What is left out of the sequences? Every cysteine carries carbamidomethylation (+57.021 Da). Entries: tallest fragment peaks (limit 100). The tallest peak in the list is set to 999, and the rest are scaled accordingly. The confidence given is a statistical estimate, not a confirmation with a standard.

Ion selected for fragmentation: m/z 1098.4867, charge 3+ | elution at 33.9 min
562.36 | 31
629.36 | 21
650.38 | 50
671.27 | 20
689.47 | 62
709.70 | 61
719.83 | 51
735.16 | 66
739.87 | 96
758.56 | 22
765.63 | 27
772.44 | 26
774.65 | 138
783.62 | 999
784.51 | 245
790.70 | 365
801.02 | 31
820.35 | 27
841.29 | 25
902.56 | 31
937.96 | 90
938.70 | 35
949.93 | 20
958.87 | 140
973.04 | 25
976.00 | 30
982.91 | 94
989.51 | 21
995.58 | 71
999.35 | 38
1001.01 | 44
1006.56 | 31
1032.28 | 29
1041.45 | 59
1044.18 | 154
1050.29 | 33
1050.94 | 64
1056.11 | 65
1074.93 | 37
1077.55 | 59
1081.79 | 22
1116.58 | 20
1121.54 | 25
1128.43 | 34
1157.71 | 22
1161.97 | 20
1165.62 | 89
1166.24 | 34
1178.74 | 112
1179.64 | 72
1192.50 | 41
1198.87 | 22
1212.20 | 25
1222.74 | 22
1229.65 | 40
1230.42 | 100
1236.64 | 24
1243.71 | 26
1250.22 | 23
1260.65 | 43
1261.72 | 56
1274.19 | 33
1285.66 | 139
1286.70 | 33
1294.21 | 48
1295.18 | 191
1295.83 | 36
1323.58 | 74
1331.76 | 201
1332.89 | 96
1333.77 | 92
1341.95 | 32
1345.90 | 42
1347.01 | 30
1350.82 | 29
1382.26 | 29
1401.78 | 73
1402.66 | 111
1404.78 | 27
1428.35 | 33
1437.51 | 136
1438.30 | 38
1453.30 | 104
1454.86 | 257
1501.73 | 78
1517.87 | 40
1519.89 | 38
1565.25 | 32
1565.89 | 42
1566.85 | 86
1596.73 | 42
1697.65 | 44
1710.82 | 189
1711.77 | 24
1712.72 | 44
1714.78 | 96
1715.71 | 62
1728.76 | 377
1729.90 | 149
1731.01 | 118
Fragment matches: 1260.65: y10, 1331.76: y11, 1565.89: y13, 783.62: y13^2, 1229.65: y20^2, 1294.21: y21^2, 1350.82: y22^2, 1728.76: b14, 1222.74: b20^2, 1517.87: b25^2, 774.65: y13-18^2, 1121.54: b9-18, 1710.82: b14-18, 1332.89: y11 iso1, 1711.77: b14-18 iso1, 1729.90: b14 iso1
Top candidate: EYEATLEE[+14.0157]CCAKDDPHACYSTVFDKLK
Assignment confidence: weak
Also possible: EYEATLE[+14.0157]ECCAKDDPHACYSTVFDKLK (very weak); EYEATLEECCAKD[+14.0157]DPHACYSTVFDKLK (very weak)
These differ only in where the modification sits.

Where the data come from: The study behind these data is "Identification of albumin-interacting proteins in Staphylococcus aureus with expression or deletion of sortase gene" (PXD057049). The origin of the sample is Staphylococcus aureus. The sample: genotype: srtA deletion; treatment: albumin bait; extract: albumin pull-down. The digest was prepared with trypsin. Instrument used: LTQ Orbitrap Elite. Fragmentation used: CID. Fragment masses are of low resolution, good to about 0.5 m/z.